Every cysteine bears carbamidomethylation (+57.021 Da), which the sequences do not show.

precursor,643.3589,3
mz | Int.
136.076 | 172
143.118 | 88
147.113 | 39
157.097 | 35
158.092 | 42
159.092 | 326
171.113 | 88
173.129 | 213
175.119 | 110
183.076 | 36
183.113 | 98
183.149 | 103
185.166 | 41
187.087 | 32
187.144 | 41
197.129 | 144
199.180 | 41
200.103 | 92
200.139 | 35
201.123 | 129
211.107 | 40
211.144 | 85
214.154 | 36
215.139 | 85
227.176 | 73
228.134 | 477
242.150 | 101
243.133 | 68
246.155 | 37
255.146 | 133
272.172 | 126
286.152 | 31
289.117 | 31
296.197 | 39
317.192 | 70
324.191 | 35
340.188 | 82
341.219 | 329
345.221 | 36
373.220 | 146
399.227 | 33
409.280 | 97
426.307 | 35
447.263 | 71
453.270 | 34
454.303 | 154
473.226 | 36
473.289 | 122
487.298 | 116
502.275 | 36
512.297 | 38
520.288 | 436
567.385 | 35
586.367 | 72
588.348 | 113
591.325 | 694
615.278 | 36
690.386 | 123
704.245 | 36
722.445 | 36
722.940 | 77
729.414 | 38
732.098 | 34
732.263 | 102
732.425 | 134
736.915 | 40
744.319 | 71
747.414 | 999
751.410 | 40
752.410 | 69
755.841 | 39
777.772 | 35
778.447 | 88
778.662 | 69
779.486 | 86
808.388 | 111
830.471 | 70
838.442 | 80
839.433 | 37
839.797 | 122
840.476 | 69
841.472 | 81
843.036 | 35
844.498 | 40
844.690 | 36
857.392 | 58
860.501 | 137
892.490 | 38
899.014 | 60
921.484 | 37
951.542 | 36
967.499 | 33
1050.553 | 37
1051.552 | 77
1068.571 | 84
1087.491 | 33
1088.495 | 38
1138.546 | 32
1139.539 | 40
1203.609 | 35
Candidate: LNLLLNGDNTLGVAFTPR
Confidence: confident
PTMs: none
Elemental formula: C86H142N24O26
Bonds covered: 11 of 17
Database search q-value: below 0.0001
From protein: Calponin-homology (CH) domain-containing protein (NEMVEDRAFT_v1g239614, A7RNL3)
Species: Nematostella vectensis
Neutral mass: 1927.055 Da
Order not fixed by the main ion series: L1-N2, N6-T10, G12-V13
What each peak is: 747.414: y7, 591.325: y5, 228.134: b2, 520.288: y4, 341.219: b3, 454.303: b4, 373.220: y3, 197.129: int TL-18, 860.501: y8, 255.146: y2-17, 272.172: y2, 175.119: y1, 143.118: int LG-28, 171.113: int LG, 215.139: int TL, 1068.571: b10, 1051.552: b10-17, 227.176: int LL, 158.092: y1-17, 199.180: int LL-28, 187.144: int TL-28, 211.107: b2-17, 1050.553: b10-18, 502.275: y4-18, 157.097: int GV, 324.191: b3-17, 426.307: a4, 567.385: b5, 200.139: a2

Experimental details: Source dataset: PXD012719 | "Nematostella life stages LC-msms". The biological material was derived from Nematostella vectensis. Peptides were generated by digestion with trypsin. How were the spectra acquired? On Q Exactive, using HCD.